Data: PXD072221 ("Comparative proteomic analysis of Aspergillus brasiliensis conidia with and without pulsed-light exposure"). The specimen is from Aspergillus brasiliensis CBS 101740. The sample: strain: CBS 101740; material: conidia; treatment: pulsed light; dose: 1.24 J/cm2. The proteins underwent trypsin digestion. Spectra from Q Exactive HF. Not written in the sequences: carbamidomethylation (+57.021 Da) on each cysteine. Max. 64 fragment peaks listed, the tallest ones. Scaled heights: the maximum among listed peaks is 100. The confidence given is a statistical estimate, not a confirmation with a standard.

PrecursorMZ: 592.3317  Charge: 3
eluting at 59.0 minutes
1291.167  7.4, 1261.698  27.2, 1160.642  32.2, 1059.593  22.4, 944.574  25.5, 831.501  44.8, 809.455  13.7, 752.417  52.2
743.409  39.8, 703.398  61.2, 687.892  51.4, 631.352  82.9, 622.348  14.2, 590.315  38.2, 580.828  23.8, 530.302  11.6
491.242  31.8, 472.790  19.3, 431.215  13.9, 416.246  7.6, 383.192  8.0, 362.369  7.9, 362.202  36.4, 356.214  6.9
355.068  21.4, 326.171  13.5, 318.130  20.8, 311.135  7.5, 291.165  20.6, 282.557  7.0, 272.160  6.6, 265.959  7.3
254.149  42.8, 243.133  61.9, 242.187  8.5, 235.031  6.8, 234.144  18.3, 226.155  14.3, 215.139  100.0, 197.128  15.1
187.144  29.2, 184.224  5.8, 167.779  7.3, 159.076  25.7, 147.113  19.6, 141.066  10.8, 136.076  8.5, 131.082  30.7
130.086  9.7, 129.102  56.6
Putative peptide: GTIEITTDLKLVEAGSK [99%]
Modified residues: none | Molecular formula: C77H135N19O28 | Matched intensity: 90% | Bonds covered: 15 of 16 | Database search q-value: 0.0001 | Protein: 60S acidic ribosomal protein P0 (ASPBRDRAFT_120598, A0A1L9UU18) | Position in protein: 148-164 | Organism: Aspergillus brasiliensis | Observed mass: 1773.973 Da
Peak labels:
m/z 129.102: y1-H2O
m/z 130.086: y1-NH3
m/z 131.082: a2
m/z 141.066: b2-H2O
m/z 147.113: y1
m/z 159.076: b2
m/z 187.144: internal TI-CO
m/z 197.128: internal TI-H2O
m/z 215.139: internal TI
m/z 234.144: y2
m/z 242.187: internal LK
m/z 243.133: internal IE
m/z 254.149: b3-H2O
m/z 272.160: b3
m/z 291.165: y3
m/z 318.130: internal TTD
m/z 356.214: internal IEI
m/z 362.202: y4
m/z 383.192: b4-H2O
m/z 416.246: y8 2+
m/z 431.215: internal ITTD
m/z 472.790: y9 2+
m/z 491.242: y5
m/z 530.302: y10 2+
m/z 580.828: y11 2+
m/z 590.315: y6
m/z 622.348: y12-H2O 2+
m/z 631.352: y12 2+
m/z 687.892: y13 2+
m/z 703.398: y7
m/z 743.409: y14-H2O 2+
m/z 752.417: y14 2+
m/z 831.501: y8
m/z 944.574: y9
m/z 1059.593: y10
m/z 1160.642: y11
m/z 1261.698: y12